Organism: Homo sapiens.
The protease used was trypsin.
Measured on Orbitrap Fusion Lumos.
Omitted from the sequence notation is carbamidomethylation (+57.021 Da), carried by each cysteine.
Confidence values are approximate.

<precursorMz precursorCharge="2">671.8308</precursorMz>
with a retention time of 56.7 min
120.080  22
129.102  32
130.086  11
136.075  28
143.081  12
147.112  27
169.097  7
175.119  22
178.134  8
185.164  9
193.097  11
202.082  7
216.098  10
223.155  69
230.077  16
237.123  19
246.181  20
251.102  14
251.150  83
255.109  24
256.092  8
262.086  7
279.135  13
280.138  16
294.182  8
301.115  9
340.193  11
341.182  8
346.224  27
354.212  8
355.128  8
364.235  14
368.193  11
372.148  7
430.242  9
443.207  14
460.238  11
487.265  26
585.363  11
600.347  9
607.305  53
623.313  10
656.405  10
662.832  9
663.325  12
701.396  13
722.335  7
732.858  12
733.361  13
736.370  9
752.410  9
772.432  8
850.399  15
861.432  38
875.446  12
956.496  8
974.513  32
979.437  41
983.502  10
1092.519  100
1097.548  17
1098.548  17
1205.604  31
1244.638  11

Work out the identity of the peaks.
y1 +R	175.119
y4 +PGM	460.238
y5 +F	607.305
y6 +D	722.335
y7 +Q	850.399
y8 +E	979.437
y9 +I	1092.519
y10 +L	1205.604
b2 +HL	251.150
b3 +I	364.235
b6 +EQD	736.370
y4-NH3	443.207
b3-H2O	346.224
a2	223.155
p-H2O^2	662.832
p-NH3^2	663.325
Imm-F	120.080

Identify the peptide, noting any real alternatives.
HLIEQDFPGMR
Certainty: 99%

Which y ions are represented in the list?
y1, y4, y5, y6, y7, y8, y9 and y10.

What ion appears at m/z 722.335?
Peak m/z 722.335 -> y6: the last 6 residues (DFPGMR), charge 1+.